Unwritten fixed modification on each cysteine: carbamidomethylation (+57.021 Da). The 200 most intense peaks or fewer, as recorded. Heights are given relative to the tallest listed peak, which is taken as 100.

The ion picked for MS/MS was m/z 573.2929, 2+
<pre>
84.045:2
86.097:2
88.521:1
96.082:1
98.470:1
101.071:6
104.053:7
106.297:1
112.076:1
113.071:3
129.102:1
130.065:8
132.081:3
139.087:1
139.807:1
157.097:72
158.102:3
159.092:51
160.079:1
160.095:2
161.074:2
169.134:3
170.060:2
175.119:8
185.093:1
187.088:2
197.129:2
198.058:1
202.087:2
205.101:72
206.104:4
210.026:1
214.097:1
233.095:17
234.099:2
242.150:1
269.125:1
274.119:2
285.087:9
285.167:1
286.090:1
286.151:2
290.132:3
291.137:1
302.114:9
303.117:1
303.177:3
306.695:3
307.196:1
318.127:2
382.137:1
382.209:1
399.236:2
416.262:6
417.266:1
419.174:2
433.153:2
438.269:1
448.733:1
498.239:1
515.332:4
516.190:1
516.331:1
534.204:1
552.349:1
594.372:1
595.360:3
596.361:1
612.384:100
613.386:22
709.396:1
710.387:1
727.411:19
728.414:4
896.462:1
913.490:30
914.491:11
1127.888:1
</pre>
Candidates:
* TMWDPVLQR: 99%
Monoisotopic mass: 1144.5699 Da
Error: +1.2 ppm
Share of listed intensity explained: 78%
Backbone bonds with an ion: 7 of 8
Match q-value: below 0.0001
From protein: Uncharacterized protein (LtaPh_3427800, A0A640KTJ7)
Species: Leishmania tarentolae
Observed mass: 1144.571 Da
Residues whose order the peaks leave open: T1-M2
Identified fragments:
  612.384 y5
  205.101 a2
  159.092 imm. W
  913.490 y7
  613.386 y5 iso1
  727.411 y6
  233.095 b2
  914.491 y7 iso1
  302.114 int(WD)
  175.119 y1
  104.053 imm. M
  416.262 y3
  101.071 imm. Q
  728.414 y6 iso1
  206.104 a2 iso1
  515.332 y4
  169.134 int(PV-CO)
  290.132 int(MW-CO)
  595.360 y5-NH3
  306.695 y5^2
  303.177 y2
  160.095 imm. W iso1
  399.236 y3-NH3
  197.129 int(PV)
  433.153 int(MWD)
  84.045 imm. Q-NH3
  318.127 int(MW)
  234.099 b2 iso1
  274.119 int(WD-CO)
  419.174 b3
  286.151 y2-NH3
  86.097 imm. L/I
  534.204 b4
  498.239 int(WDPV)
  516.331 y4 iso1
  596.361 y5-NH3 iso1
  307.196 y5^2 iso1
  417.266 y3 iso1
  710.387 y6-NH3
  896.462 y7-NH3
  291.137 int(MW-CO) iso1
  438.269 int(PVLQ)
  516.190 b4-H2O
  242.150 int(LQ)
  709.396 y6-H2O
  303.117 int(WD) iso1
  285.167 y2-H2O
  448.733 y7-NH3^2

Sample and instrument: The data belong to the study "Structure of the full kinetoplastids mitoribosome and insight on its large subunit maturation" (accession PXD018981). The study's record names Leishmania tarentolae and Trypanosoma cruzi cruzi. Cleavage enzyme: trypsin. Source instrument: Q Exactive.